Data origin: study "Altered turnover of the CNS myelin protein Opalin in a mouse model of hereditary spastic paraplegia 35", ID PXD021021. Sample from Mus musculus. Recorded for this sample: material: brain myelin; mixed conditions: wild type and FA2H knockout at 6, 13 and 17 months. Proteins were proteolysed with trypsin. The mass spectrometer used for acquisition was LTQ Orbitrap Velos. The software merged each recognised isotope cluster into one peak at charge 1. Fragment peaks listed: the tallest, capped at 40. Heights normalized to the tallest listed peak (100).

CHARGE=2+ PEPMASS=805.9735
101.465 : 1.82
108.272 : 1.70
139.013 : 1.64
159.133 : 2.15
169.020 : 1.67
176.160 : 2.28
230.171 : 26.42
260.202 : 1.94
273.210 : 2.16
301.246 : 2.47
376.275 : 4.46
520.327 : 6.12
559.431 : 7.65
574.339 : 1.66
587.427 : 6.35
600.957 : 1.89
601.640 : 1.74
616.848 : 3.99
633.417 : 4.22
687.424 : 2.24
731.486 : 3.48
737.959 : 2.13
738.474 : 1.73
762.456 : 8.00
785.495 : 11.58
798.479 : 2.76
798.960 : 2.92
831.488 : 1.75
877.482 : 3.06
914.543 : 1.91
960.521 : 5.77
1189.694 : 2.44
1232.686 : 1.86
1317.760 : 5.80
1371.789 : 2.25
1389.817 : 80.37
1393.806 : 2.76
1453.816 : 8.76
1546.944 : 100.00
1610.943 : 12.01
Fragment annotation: y1 (376.275), y3 (520.327), y4 (633.417), y5 (762.456), y6 (877.482), b1 (587.427), b3-CH4SO (785.495), b4-H2O (960.521), a1 (559.431), parent (1610.943), whole tag (230.171)
Peptide call: [TMT6plex]-K[TMT6plex]M[Oxidation]DELGSK[TMT6plex], probability 0.90
Theoretical neutral mass: 1609.9318 Da
Error: +0.4 ppm
Explained intensity: 28%
Cleavages seen: 6 of 7
From protein: Claudin-11 (Cldn11, Q60771)
Species: Mus musculus
Stretches of unproven order: G6-S7